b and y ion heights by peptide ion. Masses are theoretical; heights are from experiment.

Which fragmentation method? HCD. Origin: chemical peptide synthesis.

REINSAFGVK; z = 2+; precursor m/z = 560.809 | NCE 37
147.113=649[y1]  246.181=150[y2]  286.151=30[b2]
300.659=50[b5++]  303.203=220[y3]  336.177=60[b6++]
399.235=30[b3]  409.711=20[b7++]  438.222=20[b8++]
450.271=110[y4]  513.278=60[b4]  521.308=20[y5]
600.310=250[b5]  608.340=20[y6]  671.347=679[b6]
722.383=20[y7]  818.416=170[b7]  835.467=20[y8]
875.437=999[b8]  964.510=20[y9]  974.505=190[b9]

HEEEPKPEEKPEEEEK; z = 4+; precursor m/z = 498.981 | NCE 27
147.113=50[y1]  267.109=110[b2]  276.155=140[y2]
375.674=60[b6++]  380.672=200[y6++]  396.151=60[b3]
405.198=10[y3]  415.194=180[y10+++]  424.201=20[b7++]
444.214=10[b11+++]  487.228=10[b12+++]  488.722=60[b8++]
490.244=559[y12+++]  509.240=50[y8++]  525.194=549[b4]
530.242=20[b13+++]  534.241=30[y4]  553.243=70[b9++]
573.257=190[b14+++]  573.762=30[y9++]  576.272=30[y14+++]
616.271=130[b15+++]  617.291=120[b10++]  619.286=90[y15+++]
622.288=999[y10++]  663.283=20[y5]  686.336=20[y11++]
734.862=20[y12++]  750.342=50[b6]  760.336=130[y6]
888.431=10[y7]  1017.474=20[y8]

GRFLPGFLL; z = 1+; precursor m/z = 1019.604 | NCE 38
214.130=999[b2]  245.186=219[y2]  361.198=707[b3]
392.254=49[y3]  474.282=439[b4]  546.329=975[y5]
571.335=49[b5]  628.357=122[b6]  659.413=73[y6]
775.425=171[b7]  888.509=97[b8]  962.582=49[y8]